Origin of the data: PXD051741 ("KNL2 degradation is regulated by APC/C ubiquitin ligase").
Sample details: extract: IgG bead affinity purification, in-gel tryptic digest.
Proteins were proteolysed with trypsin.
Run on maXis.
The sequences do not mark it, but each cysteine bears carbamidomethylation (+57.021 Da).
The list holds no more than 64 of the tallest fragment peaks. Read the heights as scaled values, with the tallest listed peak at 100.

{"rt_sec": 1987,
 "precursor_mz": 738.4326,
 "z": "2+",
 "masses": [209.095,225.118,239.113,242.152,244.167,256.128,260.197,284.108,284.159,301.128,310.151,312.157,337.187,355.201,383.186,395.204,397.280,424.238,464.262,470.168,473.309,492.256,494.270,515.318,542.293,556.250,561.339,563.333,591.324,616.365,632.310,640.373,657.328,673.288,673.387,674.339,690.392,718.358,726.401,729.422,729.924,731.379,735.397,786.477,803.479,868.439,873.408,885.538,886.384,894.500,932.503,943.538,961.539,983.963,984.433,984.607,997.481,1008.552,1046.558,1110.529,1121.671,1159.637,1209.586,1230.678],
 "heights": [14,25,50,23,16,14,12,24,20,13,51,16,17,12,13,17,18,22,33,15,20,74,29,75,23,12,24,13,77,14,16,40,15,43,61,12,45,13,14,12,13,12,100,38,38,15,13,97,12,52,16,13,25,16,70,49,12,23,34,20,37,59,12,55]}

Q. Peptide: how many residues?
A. A total of 15 residues.

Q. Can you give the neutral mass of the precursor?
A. 1474.851 Da. Working: subtract the proton mass 1.00728 from the m/z, then multiply by 2.

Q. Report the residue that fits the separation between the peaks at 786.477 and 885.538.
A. gap=99.061; residue=valine (V); residue mass=99.068

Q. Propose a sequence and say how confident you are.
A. PVSAHVVIGTPGTLK
Certainty: very high
Other candidates: nothing close

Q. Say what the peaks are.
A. 256.128 GTP internal, 260.197 y2, 284.159 b3, 337.187 b4-H2O, 355.201 b4, 395.204 VSAH internal, 464.262 a5, 492.256 b5, 515.318 y5, 561.339 y11²⁺, 563.333 a6, 591.324 b6, 616.365 y6, 640.373 y13²⁺, 673.387 y7, 690.392 b7, 729.422 parent-H2O²⁺, 729.924 parent-NH3²⁺, 786.477 y8, 803.479 b8, 885.538 y9, 943.538 b10-H2O, 961.539 b10, 984.607 y10, 1121.671 y11

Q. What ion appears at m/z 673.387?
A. m/z 673.387 represents y7, namely the last 7 residues (GTPGTLK), charge 1+.

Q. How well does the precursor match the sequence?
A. A theoretical m/z of 738.4327 puts the error at -0.1 ppm.